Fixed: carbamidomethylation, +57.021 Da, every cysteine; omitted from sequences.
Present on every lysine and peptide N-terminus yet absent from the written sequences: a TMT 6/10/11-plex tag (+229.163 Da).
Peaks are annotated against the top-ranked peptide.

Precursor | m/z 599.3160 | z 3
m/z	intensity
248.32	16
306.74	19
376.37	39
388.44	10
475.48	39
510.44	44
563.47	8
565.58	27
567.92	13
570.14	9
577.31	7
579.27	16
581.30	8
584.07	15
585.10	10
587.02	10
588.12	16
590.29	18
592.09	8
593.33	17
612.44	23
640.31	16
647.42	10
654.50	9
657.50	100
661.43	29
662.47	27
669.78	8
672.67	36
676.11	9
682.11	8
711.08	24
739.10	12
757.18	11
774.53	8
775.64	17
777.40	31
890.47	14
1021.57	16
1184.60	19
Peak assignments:
m/z 510.44: y6²⁺
m/z 475.48: y2
m/z 376.37: y1
m/z 777.40: b5
m/z 661.43: b9²⁺
m/z 711.08: b10²⁺
m/z 612.44: y3
m/z 306.74: y3²⁺
m/z 1184.60: b8
m/z 775.64: y4
m/z 1021.57: b7
m/z 584.07: b8-H2O²⁺
m/z 890.47: b6
m/z 567.92: y7²⁺
m/z 388.44: y4²⁺
Proposed peptide: TSEDDIMYHVK (99%)
Formula: C73[13C]8H128N16[15N]2O25S; Theoretical neutral mass: 1794.9228 Da; Precursor mass error: +1.9 ppm; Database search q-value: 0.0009; Protein match: E3 ubiquitin-protein ligase UHRF1 (Uhrf1, Q8VDF2); Protein positions: 173-183; Protein's organism: Mus musculus; Observed mass: 1794.926 Da; Residues whose order the peaks leave open: T1-D4

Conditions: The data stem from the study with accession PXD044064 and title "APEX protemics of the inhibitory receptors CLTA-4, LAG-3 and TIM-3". Sampled organism(s): Mus musculus. The study asks whether T cell inhibitory receptors (CTLA-4, LAG3, TIM3) reside in distinct intracellular vesicle populations. APEX2 proximity labelling of the vesicular lumen was performed in primary mouse CD8+ cytotoxic T cells expressing APEX2/GFP-tagged receptors, with biotinylated proteins enriched and quantified by TMT 6-plex against negative controls. Recorded for this sample: strain: CL4 TCR transgenic BALB/c; material: CD8+ cytotoxic T cells; medium: IL-2 medium; extract: streptavidin pull-down of APEX2 biotinylated proteins. Enzymatic digestion was performed using trypsin. Acquired on Orbitrap Fusion with CID. Low-resolution MS/MS; allow 0.5 m/z on fragment masses.